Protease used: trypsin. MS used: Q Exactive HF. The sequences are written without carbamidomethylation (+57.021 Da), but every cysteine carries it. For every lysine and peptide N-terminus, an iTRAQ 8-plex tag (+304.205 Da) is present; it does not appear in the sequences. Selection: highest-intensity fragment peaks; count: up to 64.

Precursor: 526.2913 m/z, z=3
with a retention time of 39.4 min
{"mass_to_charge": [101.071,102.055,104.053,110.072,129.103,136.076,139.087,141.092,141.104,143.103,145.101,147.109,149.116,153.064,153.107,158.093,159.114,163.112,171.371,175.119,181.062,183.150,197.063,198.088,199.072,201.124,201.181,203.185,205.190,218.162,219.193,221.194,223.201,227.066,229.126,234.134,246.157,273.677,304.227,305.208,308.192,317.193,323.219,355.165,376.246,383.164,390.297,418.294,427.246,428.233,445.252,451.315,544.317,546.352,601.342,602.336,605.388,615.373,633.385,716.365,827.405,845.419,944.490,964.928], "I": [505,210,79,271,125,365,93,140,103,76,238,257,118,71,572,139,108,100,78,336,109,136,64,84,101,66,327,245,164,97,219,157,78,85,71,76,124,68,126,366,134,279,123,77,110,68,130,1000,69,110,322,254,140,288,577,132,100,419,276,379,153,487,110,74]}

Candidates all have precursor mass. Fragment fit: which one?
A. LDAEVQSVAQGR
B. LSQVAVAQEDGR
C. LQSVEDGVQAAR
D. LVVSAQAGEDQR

Answer: C

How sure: almost certain, 99%
Labelled peaks:
* 101.071 = imm(Q)
* 102.055 = imm(E)
* 158.093 = y1-NH3
* 175.119 = y1
* 229.126 = y2-NH3
* 246.157 = y2
* 317.193 = y3
* 390.297 = a1
* 418.294 = b1
* 428.233 = y4-NH3
* 445.252 = y4
* 544.317 = y5
* 546.352 = b2
* 601.342 = y6
* 605.388 = a3
* 615.373 = b3-H2O
* 633.385 = b3
* 716.365 = y7
* 827.405 = y8-H2O
* 845.419 = y8
* 944.490 = y9